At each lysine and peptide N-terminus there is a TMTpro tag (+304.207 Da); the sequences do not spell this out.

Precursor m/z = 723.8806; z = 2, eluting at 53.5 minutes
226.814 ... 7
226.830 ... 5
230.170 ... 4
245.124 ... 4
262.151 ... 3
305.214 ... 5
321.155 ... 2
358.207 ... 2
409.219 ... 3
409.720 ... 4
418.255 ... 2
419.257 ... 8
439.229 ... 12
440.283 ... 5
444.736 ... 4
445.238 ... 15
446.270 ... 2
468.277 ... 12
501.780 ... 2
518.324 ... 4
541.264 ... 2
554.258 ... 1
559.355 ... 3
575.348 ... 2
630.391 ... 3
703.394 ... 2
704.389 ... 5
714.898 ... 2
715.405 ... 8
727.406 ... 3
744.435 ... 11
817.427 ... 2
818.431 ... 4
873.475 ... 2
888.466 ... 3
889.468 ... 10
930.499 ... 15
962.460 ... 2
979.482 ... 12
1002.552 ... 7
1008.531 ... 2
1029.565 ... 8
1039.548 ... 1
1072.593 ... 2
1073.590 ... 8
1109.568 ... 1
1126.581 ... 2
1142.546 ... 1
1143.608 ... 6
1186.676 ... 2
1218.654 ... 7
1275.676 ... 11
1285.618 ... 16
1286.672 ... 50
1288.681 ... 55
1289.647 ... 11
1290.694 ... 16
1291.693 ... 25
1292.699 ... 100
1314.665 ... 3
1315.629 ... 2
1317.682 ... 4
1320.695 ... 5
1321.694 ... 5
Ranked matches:
* YPQSLDTYR	strong
Modifications: only the fixed ones
Monoisotopic mass: 1445.7475 Da
Share of listed intensity explained: 10%
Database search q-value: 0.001
Source protein: Tetratricopeptide repeat protein (Bd3409, Q6MHX5)
Residues: 485-493
Order taken from the database: P2-L5, Y8-R9
Annotated peaks: 305.21 = tag ion; 321.16 = y2-NH3; 439.23 = y3; 440.28 = a1; 468.28 = b1; 554.26 = y4; 962.46 = y8-NH3; 979.48 = y8; 1008.53 = b6; 1109.57 = b7
Likely also present: NVGENALAISR [z=2] - 262.15 = y2; 446.27 = y4; 518.32 = b2; 559.36 = y5; 575.35 = b3; 630.39 = y6; 704.39 = b4; 744.44 = y7; 818.43 = b5; 873.48 = y8; 889.47 = b6; 930.50 = y9; 1002.55 = b7; 1029.57 = y10; 1073.59 = b8; 1186.68 = b9

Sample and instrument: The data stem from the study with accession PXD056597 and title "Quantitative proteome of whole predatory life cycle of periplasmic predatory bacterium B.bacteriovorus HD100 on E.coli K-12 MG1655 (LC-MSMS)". Derived from Bdellovibrio bacteriovorus HD100. Conditions of this sample: strain: HD100 and K-12 MG1655; material: cell pellet; genotype: wild type; medium: Ca/HEPES buffer. Cleavage enzyme: trypsin. The instrument used was Orbitrap Fusion Lumos.